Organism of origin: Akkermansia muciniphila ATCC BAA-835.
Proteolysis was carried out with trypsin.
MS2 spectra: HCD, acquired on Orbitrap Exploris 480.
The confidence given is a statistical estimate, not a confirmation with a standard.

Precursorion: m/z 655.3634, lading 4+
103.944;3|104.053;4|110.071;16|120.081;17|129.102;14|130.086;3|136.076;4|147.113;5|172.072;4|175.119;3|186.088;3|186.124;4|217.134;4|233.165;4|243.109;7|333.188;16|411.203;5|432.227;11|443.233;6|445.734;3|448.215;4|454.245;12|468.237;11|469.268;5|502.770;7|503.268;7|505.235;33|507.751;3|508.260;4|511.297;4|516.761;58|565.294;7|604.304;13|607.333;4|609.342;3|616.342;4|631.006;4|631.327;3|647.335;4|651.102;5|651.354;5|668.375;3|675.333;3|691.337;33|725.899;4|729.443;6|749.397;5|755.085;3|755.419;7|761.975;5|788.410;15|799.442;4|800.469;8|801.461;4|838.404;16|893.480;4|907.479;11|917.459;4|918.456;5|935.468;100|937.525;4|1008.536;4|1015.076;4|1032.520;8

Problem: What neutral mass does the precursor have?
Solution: A neutral mass of 2617.424 Da follows from (m/z − 1.00728) × 4.

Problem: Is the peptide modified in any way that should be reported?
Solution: No reportable modification.

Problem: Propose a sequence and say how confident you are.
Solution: ANGIHVKGPFFDTLLAHALIAPGMK
Certainty: very high, 99%

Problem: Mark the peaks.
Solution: {"147.113": "y1", "432.227": "y4", "503.268": "y5", "616.342": "y6", "729.443": "y7", "800.469": "y8", "937.525": "y9", "469.268": "y9++", "725.899": "y14++", "799.442": "y15++", "755.085": "y21+++", "186.088": "b2", "243.109": "b3", "749.397": "b14++", "668.375": "b19+++", "129.102": "y1-H2O", "130.086": "y1-NH3", "502.770": "b10-NH3++", "651.102": "precursor-NH3++++", "104.053": "M immonium", "110.071": "H immonium", "120.081": "F immonium", "651.354": "precursor-NH3++++ iso1", "755.419": "y21+++ iso1"}
Looks chimeric with: FILHYNFPPFSVGDTGR, 3+, precursor 656.33. Ions: y1 175.119, y3 333.188, y4 448.215, y5 505.235, y6 604.304, y7 691.337, b6 788.410, y8 838.404